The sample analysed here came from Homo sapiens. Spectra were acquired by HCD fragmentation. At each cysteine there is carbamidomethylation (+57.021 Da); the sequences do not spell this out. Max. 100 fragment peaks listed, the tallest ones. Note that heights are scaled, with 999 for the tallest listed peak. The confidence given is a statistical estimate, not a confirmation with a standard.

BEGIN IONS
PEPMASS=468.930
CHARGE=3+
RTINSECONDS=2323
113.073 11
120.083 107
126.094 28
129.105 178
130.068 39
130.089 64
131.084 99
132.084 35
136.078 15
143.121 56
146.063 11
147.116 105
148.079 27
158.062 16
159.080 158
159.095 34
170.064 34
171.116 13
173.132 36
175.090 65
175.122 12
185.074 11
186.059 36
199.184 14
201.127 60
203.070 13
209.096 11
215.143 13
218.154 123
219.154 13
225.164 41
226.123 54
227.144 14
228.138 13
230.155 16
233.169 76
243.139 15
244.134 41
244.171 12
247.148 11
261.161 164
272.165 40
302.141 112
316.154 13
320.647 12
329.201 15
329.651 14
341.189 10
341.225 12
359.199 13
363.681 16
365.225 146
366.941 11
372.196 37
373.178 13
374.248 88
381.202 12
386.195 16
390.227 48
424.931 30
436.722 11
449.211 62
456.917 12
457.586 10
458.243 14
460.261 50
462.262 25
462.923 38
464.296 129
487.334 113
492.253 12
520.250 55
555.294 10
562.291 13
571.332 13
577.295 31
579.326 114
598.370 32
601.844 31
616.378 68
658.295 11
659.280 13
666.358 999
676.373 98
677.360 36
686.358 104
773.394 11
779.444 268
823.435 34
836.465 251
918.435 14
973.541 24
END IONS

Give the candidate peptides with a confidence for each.
PELKTGISDVFAK (0.98)

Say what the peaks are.
120.08,imm(F)
129.11,y1-H2O
130.09,y1-NH3
131.08,internal TG-CO
143.12,internal GI-CO
147.12,y1
159.08,internal TG
171.12,internal GI
201.13,y2-NH3
203.07,internal SD
209.10,b2-H2O
215.14,internal EL-CO
218.15,y2
219.15,internal VF-CO
230.16,internal KT
243.14,internal EL
247.15,internal VF
272.17,internal TGI
302.14,internal SDV
316.15,internal ISD
359.20,internal TGIS
365.23,y3
373.18,internal GISD
390.23,y7 2+
449.21,internal SDVF
460.26,y9-H2O 2+
464.30,y4
579.33,y5
666.36,y6
779.44,y7
836.47,y8

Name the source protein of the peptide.
Nucleolin (NCL, P19338), residues 321 to 333.